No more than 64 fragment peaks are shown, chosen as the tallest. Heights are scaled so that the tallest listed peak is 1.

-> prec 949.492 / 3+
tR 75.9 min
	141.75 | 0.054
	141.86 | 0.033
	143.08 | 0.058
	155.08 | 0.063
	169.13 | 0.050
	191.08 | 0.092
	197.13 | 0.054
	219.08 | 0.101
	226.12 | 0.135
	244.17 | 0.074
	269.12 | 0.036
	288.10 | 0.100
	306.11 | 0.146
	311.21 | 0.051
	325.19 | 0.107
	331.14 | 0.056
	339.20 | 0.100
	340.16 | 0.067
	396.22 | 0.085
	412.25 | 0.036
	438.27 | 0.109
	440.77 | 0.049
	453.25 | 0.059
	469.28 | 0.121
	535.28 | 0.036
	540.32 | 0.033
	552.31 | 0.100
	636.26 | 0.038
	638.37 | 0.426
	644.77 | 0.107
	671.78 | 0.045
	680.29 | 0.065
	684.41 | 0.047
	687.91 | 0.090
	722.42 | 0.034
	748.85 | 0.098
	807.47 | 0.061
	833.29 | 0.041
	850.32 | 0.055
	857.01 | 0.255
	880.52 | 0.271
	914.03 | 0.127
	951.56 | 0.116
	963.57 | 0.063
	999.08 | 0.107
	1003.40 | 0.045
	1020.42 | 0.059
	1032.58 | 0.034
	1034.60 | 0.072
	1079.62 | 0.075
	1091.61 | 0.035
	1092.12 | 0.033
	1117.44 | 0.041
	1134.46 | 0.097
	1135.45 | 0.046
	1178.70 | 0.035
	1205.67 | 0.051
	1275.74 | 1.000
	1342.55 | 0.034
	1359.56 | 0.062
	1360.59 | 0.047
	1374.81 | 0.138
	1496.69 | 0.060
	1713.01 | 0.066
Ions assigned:
y_2 +PK	244.17
y_4 +PQ	469.28
y_6 +SK	684.41
y_8 +PV	880.52
y_8^2+	440.77
y_9 +A	951.56
y_10 +Q	1079.62
y_10^2+	540.32
y_12 +PV	1275.74
y_12^2+	638.37
y_13 +V	1374.81
y_13^2+	687.91
y_17	1713.01
y_17^2+	857.01
y_18^2+ +N	914.03
y_19^2+ +V	963.57
y_20^2+ +A	999.08
y_21^2+ +A	1034.60
y_25^2+	1205.67
b_2 +SM	219.08
b_3 +S	306.11
b_9	850.32
b_11 +AV	1020.42
b_12 +N	1134.46
b_15 +PGA	1359.56
b_3-H2O	288.10
b_9-NH3	833.29
b_11-NH3	1003.40
b_12-NH3	1117.44
b_15-NH3	1342.55
a_2	191.08
internal AA	143.08
internal PG	155.08
internal VP-CO	169.13
internal VP	197.13
internal PQ	226.12
internal NPG	269.12
internal PVQ	325.19
internal PGAI	339.20
internal NPGA	340.16
internal PVQA	396.22
internal PVSK	412.25
internal PGAIV	438.27
Leading candidate: SMSMGGNNAAVNPGAIVPVQAPVSKPQPK (prob. 0.99)
Mods: none | Elemental formula: C122H204N36O38S2 | Backbone bonds with an ion: 17 of 28 | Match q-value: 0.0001

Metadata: Material from Marchantia polymorpha was analysed. Digestion protease: trypsin. Fragmentation by HCD; spectra measured on Q Exactive Plus.